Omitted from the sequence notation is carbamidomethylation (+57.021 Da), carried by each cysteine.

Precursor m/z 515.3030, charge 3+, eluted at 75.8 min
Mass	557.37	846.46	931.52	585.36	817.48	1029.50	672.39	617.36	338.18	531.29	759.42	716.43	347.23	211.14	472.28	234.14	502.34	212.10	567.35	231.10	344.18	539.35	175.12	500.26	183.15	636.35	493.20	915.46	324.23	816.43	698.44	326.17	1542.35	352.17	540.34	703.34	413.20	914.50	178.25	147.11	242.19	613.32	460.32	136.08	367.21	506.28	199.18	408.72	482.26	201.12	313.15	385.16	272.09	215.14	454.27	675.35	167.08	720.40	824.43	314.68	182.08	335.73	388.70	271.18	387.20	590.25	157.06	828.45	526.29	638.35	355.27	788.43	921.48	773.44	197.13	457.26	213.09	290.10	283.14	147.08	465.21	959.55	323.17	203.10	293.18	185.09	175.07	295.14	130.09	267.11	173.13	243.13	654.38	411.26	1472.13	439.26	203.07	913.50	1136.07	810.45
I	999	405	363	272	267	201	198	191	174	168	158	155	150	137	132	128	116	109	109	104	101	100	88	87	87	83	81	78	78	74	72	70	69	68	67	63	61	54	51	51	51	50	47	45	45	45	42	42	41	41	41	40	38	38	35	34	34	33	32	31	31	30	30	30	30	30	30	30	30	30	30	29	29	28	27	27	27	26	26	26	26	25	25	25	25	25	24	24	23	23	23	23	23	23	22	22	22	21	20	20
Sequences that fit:
1. LKTELLSSDPLISK (99%)
Modified residues: none; Chemical formula: C69H122N16O23; Calculated monoisotopic mass: 1542.8869 Da; Bond coverage: 11 of 13; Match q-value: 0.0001; Neutral mass: 1542.887 Da; Residues the ladder does not order: L1-K2, T3-E4
Marked peaks: 130.09 y1-NH3 | 147.11 y1 | 234.14 y2 | 242.19 b2 | 272.09 internal SSD-H2O | 290.10 internal SSD | 293.18 b5^2 | 324.23 internal PLI | 326.17 internal DPL | 344.18 internal TEL | 347.23 y3 | 411.26 internal PLIS | 413.20 internal SDPL | 439.26 internal DPLI | 454.27 b4-H2O | 457.26 internal TELL | 460.32 y4 | 472.28 b4 | 539.35 y5-H2O | 540.34 y5-NH3 | 557.37 y5 | 567.35 b5-H2O | 585.36 b5 | 654.38 y6-H2O | 672.39 y6 | 698.44 b6 | 759.42 y7 | 828.45 y8-H2O | 846.46 y8

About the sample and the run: Sample conditions: organism: Cuerna striata; material: spermatostyles (pooled from several males); extract: SDS-PAGE gel slice, in-gel tryptic digest; fraction: gel slice 3. The proteins underwent trypsin digestion. Note that the instrument was Orbitrap Fusion Lumos.